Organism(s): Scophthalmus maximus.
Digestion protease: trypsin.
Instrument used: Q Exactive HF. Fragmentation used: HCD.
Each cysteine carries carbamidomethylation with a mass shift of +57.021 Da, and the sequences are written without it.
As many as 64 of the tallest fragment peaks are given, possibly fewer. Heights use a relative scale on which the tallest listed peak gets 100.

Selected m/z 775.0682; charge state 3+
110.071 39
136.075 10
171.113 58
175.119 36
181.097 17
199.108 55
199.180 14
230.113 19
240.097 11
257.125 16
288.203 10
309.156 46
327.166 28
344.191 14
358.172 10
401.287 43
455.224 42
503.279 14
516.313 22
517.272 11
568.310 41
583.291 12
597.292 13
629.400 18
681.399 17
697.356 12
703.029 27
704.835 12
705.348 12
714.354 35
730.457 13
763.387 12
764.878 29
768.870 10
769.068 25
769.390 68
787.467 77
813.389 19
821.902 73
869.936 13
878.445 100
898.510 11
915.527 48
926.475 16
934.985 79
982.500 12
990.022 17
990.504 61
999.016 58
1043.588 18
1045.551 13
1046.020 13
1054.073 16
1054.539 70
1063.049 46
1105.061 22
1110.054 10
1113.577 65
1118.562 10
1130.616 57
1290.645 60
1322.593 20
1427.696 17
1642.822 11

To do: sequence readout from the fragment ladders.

From precursor m/z 775.0682 and charge 3+, the neutral mass comes to 2322.183 Da.

y ions: C-terminus first, starting mass water plus a proton (19.018):
y1 175.119: +156.101 = R
y2 288.203: +113.084 = L/I
y3 401.287: +113.084 = L/I
y4 516.313: +115.026 = D
y5 629.400: +113.087 = L/I
y7 787.467: +158.067 = tentatively A + S, or G + T, order unknown
y8 915.527: +128.060 = Q
y9 1043.588: +128.061 = Q
y10 1130.616: +87.028 = S
y11 1290.645: +160.029 = C(+57.02)
y12 1427.696: +137.051 = H
Last y -> MH+ (whole peptide): 895.49 = a gap (residues unknown)

From the N-terminus, the b series, with one proton (1.007) as its origin:
b2 199.108: +198.101 = tentatively P + T, order unknown
b3 327.166: +128.058 = Q
b4 455.224: +128.058 = Q
b5 568.310: +113.086 = L/I
b6 681.399: +113.089 = L/I

Across the two ladders, b 681.399 to the complement of y 1427.696: 215.10 = tentatively N + T, or Q + S, order unknown

These singly charged ions give only part of the sequence: <gap 198.101>QQLL<gap 215.10>HCSQQ<gap 158.067>LDLLR. Leu and Ile weigh the same, so both are written L.

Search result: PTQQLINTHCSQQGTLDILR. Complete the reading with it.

198.101 = PT (calculated 198.100)
215.10 = NT (calculated 215.091)
158.067 = GT (calculated 158.069)
Whole peptide: calculated 2322.175 Da, measured 2322.183.

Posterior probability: 0.99
Annotation:
110.07: imm(H)
171.11: a2
175.12: y1
181.10: b2-H2O
199.11: b2
230.11: int(TQ)
257.13: int(QQ)
288.20: y2
309.16: b3-H2O
327.17: b3
358.17: int(TQQ)
401.29: y3
455.22: b4
516.31: y4
517.27: b9 2+
568.31: b5
597.29: b10 2+
629.40: y5
681.40: b6
704.84: b12 2+
705.35: y12-H2O 2+
714.35: y12 2+
764.88: y13 2+
768.87: b13 2+
769.07: p-H2O 3+
769.39: p-NH3 3+
787.47: y7
813.39: y14-NH3 2+
821.90: y14 2+
869.94: y15-NH3 2+
878.45: y15 2+
915.53: y8
926.48: y16-NH3 2+
934.99: y16 2+
990.50: y17-NH3 2+
999.02: y17 2+
1043.59: y9
1054.54: y18-NH3 2+
1063.05: y18 2+
1105.06: y19-NH3 2+
1113.58: y19 2+
1130.62: y10
1290.65: y11
1427.70: y12